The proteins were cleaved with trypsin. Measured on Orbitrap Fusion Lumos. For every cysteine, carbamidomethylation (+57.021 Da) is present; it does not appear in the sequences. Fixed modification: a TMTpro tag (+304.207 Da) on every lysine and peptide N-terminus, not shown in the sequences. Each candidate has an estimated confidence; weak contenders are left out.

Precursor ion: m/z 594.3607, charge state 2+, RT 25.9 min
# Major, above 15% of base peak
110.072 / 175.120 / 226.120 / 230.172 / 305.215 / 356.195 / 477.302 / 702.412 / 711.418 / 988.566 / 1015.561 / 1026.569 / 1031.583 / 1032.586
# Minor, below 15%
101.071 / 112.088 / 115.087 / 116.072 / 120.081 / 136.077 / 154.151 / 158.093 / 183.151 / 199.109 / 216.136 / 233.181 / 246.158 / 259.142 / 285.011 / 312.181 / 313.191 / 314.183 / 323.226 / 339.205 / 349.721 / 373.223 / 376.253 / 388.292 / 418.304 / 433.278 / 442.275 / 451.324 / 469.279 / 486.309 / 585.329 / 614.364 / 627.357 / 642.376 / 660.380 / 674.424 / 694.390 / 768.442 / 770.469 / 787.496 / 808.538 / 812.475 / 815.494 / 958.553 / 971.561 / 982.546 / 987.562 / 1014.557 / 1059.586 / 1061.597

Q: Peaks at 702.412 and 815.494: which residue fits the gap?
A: The step is 113.082; leucine or isoleucine (L/I) has residue mass 113.084 and matches it.

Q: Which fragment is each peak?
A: y1 at 175.120, y3-NH3 at 356.195, b2 at 477.302, b4 at 702.412, y6 at 711.418, tag ion at 305.215, b1 at 376.253, y3 at 373.223, int. PQL at 339.205, b5 at 815.494, Q immonium at 101.071, R-NH3 immonium at 112.088, y7 at 812.475, y2-NH3 at 259.142, y6-NH3 at 694.390, y1-NH3 at 158.093, y4 at 486.309, y5 at 614.364, y4-NH3 at 469.279

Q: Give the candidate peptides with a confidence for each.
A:
1) ATPQLPTR 0.99

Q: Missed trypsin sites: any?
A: The peptide contains none.

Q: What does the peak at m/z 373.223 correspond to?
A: The signal at m/z 373.223 is annotated y3: the last 3 residues (PTR), charge 1+.